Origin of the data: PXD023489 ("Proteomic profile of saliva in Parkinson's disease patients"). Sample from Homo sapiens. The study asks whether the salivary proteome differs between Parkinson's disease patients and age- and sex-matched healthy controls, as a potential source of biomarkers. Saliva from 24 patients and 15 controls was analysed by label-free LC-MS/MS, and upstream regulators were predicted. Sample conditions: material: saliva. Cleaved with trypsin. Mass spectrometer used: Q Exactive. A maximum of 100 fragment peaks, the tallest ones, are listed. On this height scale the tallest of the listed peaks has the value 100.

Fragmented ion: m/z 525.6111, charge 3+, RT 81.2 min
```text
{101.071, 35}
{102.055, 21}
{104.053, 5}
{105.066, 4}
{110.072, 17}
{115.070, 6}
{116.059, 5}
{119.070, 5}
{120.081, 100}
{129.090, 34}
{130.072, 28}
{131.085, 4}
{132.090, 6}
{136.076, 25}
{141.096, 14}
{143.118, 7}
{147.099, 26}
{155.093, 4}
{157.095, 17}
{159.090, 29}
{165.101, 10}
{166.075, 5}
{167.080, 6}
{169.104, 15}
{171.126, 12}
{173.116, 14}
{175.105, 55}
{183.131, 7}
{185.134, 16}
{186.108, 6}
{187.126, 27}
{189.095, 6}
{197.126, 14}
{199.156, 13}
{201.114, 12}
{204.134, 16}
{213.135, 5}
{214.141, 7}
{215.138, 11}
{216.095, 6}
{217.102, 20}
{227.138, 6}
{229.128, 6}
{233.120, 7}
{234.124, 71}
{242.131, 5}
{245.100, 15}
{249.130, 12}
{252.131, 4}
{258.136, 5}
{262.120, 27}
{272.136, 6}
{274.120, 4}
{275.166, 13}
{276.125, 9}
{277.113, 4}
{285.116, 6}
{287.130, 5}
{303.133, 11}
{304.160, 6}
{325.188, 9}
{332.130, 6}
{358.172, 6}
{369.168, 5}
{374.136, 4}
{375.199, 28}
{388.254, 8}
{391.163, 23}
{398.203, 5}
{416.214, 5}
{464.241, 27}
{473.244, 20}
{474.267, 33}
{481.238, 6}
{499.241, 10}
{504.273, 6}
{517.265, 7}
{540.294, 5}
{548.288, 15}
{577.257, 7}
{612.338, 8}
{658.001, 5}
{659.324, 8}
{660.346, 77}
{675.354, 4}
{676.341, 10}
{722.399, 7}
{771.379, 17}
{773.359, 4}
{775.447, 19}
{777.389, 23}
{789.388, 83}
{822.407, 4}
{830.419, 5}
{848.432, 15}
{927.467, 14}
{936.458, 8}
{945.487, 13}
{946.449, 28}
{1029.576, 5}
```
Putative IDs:
* SSQLTLPATQC(cam)LAGK (prob. 99%)
Mods: carbamidomethylation on C11 | Formula: C66H115N19O23S | Monoisotopic mass: 1573.8134 Da | Intensity explained: 18% | Protein match: Immunoglobulin heavy constant alpha 1 (IGHA1, P01876) | Residues: 67-81 | Protein's organism: Homo sapiens | Measured neutral mass: 1573.811 Da | Residues whose order the peaks leave open: S1-Q3, L12-A13, G14-K15
Peak assignments:
ion	m/z
imm. Q	101.07
y2	204.13
b3-H2O	285.12
b3	303.13
y4	388.25
b4-H2O	398.20
b4	416.21
y9-H2O^2	464.24
y9^2	473.24
b5-H2O	499.24
b5	517.27
y5	548.29
b6-H2O	612.34
y6-NH3	659.32
y6	676.34
y7	777.39
y8-H2O	830.42
y8	848.43
y9-H2O	927.47
y9	945.49